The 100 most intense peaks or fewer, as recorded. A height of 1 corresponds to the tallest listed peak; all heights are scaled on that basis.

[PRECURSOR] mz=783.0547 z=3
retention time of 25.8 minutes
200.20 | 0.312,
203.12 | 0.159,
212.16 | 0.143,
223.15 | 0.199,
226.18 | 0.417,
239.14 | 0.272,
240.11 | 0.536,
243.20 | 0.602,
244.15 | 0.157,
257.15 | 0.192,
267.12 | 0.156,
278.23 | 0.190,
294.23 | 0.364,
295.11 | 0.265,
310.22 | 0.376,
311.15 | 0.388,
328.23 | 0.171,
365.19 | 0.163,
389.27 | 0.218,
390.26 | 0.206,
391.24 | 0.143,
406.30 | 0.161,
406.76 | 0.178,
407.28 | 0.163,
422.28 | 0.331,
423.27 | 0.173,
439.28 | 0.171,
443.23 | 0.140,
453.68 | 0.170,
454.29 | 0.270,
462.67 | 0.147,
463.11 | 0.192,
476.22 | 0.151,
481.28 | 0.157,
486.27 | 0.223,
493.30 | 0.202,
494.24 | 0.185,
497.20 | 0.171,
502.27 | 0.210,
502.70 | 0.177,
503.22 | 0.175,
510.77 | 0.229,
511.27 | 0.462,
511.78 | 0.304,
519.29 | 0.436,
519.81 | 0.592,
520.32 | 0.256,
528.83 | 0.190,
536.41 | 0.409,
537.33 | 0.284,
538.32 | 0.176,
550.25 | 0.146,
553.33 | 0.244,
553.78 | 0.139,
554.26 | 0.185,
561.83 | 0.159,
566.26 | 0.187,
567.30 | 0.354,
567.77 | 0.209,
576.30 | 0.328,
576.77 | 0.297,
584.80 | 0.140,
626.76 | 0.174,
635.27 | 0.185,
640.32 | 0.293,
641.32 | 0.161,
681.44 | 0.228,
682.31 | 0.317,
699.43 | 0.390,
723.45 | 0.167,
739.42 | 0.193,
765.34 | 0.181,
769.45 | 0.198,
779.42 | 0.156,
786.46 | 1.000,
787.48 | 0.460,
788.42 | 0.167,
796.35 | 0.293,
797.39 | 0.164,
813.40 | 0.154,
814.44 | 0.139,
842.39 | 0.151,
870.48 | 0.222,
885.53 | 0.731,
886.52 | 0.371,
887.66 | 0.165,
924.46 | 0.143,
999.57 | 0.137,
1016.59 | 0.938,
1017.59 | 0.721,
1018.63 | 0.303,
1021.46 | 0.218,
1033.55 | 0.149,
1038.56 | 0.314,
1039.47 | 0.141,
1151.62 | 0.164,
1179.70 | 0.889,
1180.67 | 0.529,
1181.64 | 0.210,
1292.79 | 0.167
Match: QQAKQDNQNLYMVSYNKFK [firm, 99%]
Elemental formula: C103H159N29O32S
Precursor mass error: -0.2 ppm
Explained intensity: 42%
Cleavages seen: 11 of 18
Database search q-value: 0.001
Protein: Small ribosomal subunit protein uS2c (rps2, A0A218N8X3)
Organism: Chlamydomonas reinhardtii
Measured neutral mass: 2346.142 Da
Order not fixed by the main ion series: K4-N7, Q8-N9, S14-Y15, F18-K19
Fragment matches: y2 294.23, y3 422.28, y4 536.41, y6 786.46, y7 885.53, y8 1016.59, y9 1179.70, y10 1292.79, b2 257.15, b3 328.23, b7 813.40, b7++ 407.28, b10++ 584.80, y6-NH3 769.45, y8-NH3 999.57, b2-H2O 239.14, b2-NH3 240.11, b3-H2O 310.22, b3-NH3 311.15, b4-NH3 439.28, b5-NH3 567.30, b7-NH3 796.35, b8-NH3 924.46, y5-H2O or b6-H2O 681.44, y5 or b6 699.43, y6 M+1 787.48, b7-NH3 M+1 797.39, y7 M+1 886.52, y8 M+1 1017.59, y9 M+1 1180.67

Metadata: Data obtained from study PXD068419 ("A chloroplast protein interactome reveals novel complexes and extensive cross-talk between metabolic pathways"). Sample: Chlamydomonas reinhardtii. Conditions of this sample: material: cells; genotype: expressing Venus-3xFLAG-tagged chloroplast protein; treatment: anti-FLAG affinity purification; medium: TP medium, air bubbling, 150 umol photons m-2 s-1 light; extract: FLAG pull-down eluate, in-gel tryptic digest. The peptides result from digestion with trypsin. Tandem mass spectra were obtained on Orbitrap Fusion Lumos. Fragment m/z values are accurate only to about 0.5.